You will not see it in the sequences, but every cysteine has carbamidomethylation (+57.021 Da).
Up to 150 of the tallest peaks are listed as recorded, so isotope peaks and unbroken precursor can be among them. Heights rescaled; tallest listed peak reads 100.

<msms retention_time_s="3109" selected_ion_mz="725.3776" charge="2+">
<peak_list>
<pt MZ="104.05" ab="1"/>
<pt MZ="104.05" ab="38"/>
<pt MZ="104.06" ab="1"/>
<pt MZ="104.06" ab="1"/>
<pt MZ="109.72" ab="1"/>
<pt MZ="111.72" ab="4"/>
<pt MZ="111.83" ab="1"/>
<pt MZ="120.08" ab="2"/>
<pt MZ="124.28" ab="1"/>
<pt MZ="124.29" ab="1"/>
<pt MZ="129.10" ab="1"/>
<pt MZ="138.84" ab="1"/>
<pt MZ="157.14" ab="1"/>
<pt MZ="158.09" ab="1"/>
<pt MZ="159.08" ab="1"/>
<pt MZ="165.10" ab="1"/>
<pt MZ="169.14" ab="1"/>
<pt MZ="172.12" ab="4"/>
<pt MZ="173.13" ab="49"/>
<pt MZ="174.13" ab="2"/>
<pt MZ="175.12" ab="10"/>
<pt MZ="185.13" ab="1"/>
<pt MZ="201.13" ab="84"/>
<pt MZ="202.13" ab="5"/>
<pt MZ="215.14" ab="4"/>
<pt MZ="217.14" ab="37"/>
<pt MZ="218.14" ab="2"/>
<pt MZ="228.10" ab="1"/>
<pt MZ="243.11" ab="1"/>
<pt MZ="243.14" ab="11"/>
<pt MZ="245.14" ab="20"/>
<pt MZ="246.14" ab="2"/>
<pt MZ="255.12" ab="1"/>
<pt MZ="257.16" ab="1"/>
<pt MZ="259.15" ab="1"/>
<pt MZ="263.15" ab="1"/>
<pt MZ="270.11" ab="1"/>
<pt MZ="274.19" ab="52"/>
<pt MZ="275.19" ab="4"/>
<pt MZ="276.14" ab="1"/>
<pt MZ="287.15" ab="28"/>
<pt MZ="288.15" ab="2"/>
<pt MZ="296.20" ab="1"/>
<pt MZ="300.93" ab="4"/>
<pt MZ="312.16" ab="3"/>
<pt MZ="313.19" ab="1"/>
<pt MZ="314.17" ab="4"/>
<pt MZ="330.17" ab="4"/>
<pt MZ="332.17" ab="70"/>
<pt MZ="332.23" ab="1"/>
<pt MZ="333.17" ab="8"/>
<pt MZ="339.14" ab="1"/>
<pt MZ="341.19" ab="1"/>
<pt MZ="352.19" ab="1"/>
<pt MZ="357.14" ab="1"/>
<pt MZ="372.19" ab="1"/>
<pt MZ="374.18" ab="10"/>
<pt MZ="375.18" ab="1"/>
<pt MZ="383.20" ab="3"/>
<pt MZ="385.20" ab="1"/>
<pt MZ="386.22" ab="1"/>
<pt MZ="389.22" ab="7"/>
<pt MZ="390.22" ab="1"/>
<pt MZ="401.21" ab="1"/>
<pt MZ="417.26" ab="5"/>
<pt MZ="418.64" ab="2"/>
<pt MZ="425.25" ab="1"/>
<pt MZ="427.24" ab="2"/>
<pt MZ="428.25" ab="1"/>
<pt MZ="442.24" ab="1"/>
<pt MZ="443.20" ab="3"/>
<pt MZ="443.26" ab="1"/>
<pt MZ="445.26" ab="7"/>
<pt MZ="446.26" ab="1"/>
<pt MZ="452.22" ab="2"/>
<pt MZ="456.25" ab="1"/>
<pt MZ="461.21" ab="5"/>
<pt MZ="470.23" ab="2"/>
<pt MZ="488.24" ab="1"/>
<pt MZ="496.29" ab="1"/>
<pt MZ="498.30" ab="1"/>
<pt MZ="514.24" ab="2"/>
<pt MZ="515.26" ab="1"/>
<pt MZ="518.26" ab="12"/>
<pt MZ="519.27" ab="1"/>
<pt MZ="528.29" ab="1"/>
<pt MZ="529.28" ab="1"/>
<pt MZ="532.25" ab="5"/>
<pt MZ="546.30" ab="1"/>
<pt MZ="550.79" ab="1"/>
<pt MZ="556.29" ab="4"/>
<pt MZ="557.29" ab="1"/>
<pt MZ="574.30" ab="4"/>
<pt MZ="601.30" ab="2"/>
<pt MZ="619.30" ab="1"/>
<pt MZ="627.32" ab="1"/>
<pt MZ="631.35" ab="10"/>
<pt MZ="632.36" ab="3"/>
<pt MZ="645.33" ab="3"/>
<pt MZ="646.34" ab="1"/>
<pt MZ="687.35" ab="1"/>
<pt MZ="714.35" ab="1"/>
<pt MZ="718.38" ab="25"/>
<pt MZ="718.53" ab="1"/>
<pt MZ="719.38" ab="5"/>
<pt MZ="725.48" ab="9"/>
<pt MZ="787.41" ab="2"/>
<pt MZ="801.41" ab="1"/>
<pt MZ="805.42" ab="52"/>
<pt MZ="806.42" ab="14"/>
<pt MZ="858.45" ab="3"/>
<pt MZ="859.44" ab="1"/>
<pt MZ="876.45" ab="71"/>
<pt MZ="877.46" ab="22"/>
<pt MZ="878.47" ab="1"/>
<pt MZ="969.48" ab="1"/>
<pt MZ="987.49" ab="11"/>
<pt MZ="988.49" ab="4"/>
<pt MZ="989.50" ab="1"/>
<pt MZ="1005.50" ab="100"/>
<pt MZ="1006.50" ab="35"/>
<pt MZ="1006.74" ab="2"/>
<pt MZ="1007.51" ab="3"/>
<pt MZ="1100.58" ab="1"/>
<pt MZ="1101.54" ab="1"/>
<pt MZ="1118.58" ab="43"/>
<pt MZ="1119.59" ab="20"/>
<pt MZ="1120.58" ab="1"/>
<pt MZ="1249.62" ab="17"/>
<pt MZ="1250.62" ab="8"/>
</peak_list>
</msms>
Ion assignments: 104.05 [imm(M)], 158.09 [y1-NH3], 159.08 [internal-AS], 173.13 [a2], 174.13 [a2 isotope], 175.12 [y1], 201.13 [b2], 202.13 [b2 isotope], 215.14 [internal-IE-CO], 217.14 [internal-LM-CO], 218.14 [internal-LM-CO isotope], 243.14 [internal-IE], 245.14 [internal-LM], 246.14 [internal-LM isotope], 257.16 [y2-NH3], 274.19 [y2], 275.19 [y2 isotope], 312.16 [internal-SIE-H2O], 330.17 [internal-SIE], 332.17 [b3], 333.17 [b3 isotope], 372.19 [y3-NH3], 374.18 [internal-MIE], 375.18 [internal-MIE isotope], 389.22 [y3], 390.22 [y3 isotope], 401.21 [internal-IEAS], 427.24 [b4-H2O], 428.25 [b4-H2O isotope], 518.26 [y4], 519.27 [y4 isotope], 546.30 [a5], 550.79 [y10-H2O++], 556.29 [b5-H2O], 557.29 [b5-H2O isotope], 574.30 [b5], 627.32 [b6-H2O], 631.35 [y5], 632.36 [y5 isotope], 645.33 [b6], 646.34 [b6 isotope], 714.35 [b7-H2O], 718.38 [y6], 719.38 [y6 isotope], 787.41 [y7-H2O], 805.42 [y7], 806.42 [y7 isotope], 858.45 [y8-H2O], 859.44 [y8-H2O isotope], 876.45 [y8], 877.46 [y8 isotope], 878.47 [y8 2nd isotope], 987.49 [y9-H2O], 988.49 [y9-H2O isotope], 989.50 [y9-H2O 2nd isotope], 1005.50 [y9], 1006.50 [y9 isotope], 1007.51 [y9 2nd isotope], 1100.58 [y10-H2O], 1118.58 [y10], 1119.59 [y10 isotope], 1120.58 [y10 2nd isotope], 1249.62 [y11], 1250.62 [y11 isotope]
Match: SLMIEASSIEDVR
P(correct): 99%
Modifications: none
Formula: C60H104N16O23S
Precursor error: +15.5 ppm
Backbone bonds with an ion: 11 of 12
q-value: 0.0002
Source protein: DNA-directed RNA polymerase subunit epsilon (rnpZA, A0A1D2KQ32)
Location: 22-34
Observed mass: 1448.741 Da

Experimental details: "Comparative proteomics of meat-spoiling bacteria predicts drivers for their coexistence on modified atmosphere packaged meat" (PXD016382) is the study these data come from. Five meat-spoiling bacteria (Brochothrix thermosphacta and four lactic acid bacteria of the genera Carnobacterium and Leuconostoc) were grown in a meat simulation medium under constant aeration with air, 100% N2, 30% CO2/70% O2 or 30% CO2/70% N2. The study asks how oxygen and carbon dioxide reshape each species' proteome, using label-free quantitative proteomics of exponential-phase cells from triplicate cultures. Sample details: material: bacterial cells; medium: meat simulation medium; time: exponential growth phase. Enzymatic digestion was performed using trypsin. Spectra were acquired by HCD fragmentation; the instrument was Q Exactive HF-X.